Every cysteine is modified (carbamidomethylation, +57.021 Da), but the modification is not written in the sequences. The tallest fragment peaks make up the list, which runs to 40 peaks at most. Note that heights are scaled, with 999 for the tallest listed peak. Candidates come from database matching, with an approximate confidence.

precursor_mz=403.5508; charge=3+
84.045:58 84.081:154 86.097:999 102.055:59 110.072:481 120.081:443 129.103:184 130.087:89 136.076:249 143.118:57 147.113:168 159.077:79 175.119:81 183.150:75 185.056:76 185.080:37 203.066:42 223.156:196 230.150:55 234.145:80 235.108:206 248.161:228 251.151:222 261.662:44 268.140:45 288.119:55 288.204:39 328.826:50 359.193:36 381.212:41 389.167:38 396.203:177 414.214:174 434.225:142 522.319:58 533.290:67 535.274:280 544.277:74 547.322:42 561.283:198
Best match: HIYFITGETK [near certain, 99%]
PTMs: none
Molecular formula: C57H85N13O16
Calculated mass: 1207.6237 Da
Error: +5.7 ppm
Share of listed intensity explained: 83%
Cleavages seen: 7 of 9
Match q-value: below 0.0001
Taxon: Mus musculus
Measured neutral mass: 1207.631 Da
Order not shown by the fragments: H1-I2, G7-E8
Identified fragments: 84.045 is E-H2O immonium | 84.081 is K-NH3 immonium | 86.097 is L/I immonium | 102.055 is E immonium | 110.072 is H immonium | 120.081 is F immonium | 129.103 is y1-H2O | 130.087 is y1-NH3 | 136.076 is Y immonium | 147.113 is y1 | 159.077 is int. TG | 223.156 is a2 | 230.150 is y2-H2O | 248.161 is y2 | 251.151 is b2 | 268.140 is y5(2+) | 288.119 is int. TGE | 359.193 is y3-H2O | 389.167 is int. TGET | 396.203 is b3-H2O | 414.214 is b3 | 434.225 is y4 | 533.290 is a4 | 535.274 is y5 | 561.283 is b4

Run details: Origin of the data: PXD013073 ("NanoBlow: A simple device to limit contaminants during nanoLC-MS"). The sample originates from Mus musculus. Experimental condition: material: brain tryptic digest; dose: 100 ng peptide injected. The enzyme used for digestion was trypsin. Acquired on Q Exactive with HCD.